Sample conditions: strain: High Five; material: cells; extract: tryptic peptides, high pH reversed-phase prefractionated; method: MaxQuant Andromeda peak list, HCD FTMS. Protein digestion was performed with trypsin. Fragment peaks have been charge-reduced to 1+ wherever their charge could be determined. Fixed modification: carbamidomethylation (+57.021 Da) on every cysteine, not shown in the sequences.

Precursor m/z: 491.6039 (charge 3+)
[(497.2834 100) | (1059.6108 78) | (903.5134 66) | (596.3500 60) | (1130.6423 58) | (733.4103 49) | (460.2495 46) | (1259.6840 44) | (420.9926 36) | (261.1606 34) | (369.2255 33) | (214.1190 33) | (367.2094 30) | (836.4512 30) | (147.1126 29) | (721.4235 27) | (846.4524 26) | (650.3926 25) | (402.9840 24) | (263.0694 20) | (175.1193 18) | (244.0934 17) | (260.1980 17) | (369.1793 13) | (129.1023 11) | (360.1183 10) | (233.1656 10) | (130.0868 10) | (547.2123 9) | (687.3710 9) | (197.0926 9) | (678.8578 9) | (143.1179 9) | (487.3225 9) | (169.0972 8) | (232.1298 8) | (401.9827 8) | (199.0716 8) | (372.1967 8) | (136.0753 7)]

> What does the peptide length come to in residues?
Peptide length = 15 residues.

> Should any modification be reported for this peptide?
No, none.

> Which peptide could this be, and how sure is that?
  VNEAGVGLHVGAPPR (secure)

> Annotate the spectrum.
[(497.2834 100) y5 | (1059.6108 78) y11 | (903.5134 66) y9 | (596.3500 60) y6 | (1130.6423 58) y12 | (733.4103 49) y7 | (460.2495 46) none | (1259.6840 44) y13 | (420.9926 36) none | (261.1606 34) none | (369.2255 33) y3 | (214.1190 33) b2 | (367.2094 30) y7++ | (836.4512 30) none | (147.1126 29) none | (721.4235 27) none | (846.4524 26) none | (650.3926 25) none | (402.9840 24) none | (263.0694 20) none | (175.1193 18) y1 | (244.0934 17) NE internal | (260.1980 17) none | (369.1793 13) none | (129.1023 11) none | (360.1183 10) none | (233.1656 10) none | (130.0868 10) none | (547.2123 9) none | (687.3710 9) y14++ | (197.0926 9) b2-NH3 | (678.8578 9) y14-NH3++ | (143.1179 9) none | (487.3225 9) none | (169.0972 8) AP internal | (232.1298 8) none | (401.9827 8) none | (199.0716 8) none | (372.1967 8) none | (136.0753 7) none]

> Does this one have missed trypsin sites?
No.

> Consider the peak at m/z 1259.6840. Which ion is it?
m/z 1259.6840 is identified as y13, representing the last 13 residues (EAGVGLHVGAPPR), charge 1+.